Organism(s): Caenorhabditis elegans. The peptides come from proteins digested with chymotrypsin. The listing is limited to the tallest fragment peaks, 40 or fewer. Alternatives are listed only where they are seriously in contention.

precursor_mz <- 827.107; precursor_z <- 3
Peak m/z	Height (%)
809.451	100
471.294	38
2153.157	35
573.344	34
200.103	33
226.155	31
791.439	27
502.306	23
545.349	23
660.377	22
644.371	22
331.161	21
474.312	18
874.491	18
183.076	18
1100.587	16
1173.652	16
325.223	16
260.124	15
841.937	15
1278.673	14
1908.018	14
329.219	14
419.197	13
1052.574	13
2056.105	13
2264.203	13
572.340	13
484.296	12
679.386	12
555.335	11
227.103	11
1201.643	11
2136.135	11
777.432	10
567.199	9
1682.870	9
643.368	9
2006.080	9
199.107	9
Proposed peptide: AQQPPQQRAPVPEPVQEQPKVQ, probability 0.60
Measured neutral mass: 2478.299 Da
Explained peaks: y(4) = 471.294, y(9) = 1052.574, y(11) = 1278.673, b(2) = 200.103, b(11) = 1201.643, b(2)-NH3 = 183.076, a(11) = 1173.652